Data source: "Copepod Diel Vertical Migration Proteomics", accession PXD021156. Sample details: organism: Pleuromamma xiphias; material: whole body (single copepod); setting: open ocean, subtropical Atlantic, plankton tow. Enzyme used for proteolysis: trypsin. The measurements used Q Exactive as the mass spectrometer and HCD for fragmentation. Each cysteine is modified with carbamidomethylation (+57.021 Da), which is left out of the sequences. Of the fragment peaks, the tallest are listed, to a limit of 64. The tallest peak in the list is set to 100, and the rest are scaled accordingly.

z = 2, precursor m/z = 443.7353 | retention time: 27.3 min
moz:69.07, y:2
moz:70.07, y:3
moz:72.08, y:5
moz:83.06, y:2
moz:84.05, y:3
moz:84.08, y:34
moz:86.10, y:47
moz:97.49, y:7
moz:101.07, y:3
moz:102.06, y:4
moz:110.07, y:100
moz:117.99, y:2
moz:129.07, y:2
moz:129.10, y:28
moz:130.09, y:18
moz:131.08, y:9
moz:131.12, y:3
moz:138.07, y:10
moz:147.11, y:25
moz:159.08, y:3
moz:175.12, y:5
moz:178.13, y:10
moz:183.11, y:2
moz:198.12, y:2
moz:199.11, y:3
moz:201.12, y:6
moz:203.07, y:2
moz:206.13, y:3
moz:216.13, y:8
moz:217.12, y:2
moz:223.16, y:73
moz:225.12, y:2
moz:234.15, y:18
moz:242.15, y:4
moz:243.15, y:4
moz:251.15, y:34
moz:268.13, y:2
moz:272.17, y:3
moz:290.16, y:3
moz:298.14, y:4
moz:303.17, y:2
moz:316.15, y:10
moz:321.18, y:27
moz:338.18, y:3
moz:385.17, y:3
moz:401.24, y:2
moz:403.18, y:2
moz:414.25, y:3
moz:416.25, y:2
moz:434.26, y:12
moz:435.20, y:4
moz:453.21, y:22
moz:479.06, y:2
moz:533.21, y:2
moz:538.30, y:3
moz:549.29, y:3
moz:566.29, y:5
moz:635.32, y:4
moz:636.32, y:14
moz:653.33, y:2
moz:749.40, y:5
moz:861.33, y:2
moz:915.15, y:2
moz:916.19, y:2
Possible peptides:
1) HLSDISSK [65%]
2) HLSIDSSK [10%]
Marked peaks under the best match: imm. K-NH3 at 84.08 | imm. L/I at 86.10 | imm. H at 110.07 | y1-H2O at 129.10 | y1-NH3 at 130.09 | y1 at 147.11 | internal LS-H2O at 183.11 | internal LS at 201.12 | internal SD at 203.07 | y2-H2O at 216.13 | y2-NH3 at 217.12 | a2 at 223.16 | y2 at 234.15 | b2 at 251.15 | internal LSD-H2O at 298.14 | y3-H2O at 303.17 | internal LSD at 316.15 | y3 at 321.18 | b3 at 338.18 | internal SDIS at 403.18 | y4-H2O at 416.25 | y4 at 434.26 | b4-H2O at 435.20 | b4 at 453.21 | a5 at 538.30 | y5 at 549.29 | b5 at 566.29 | b6-H2O at 635.32 | y6 at 636.32 | b6 at 653.33 | y7 at 749.40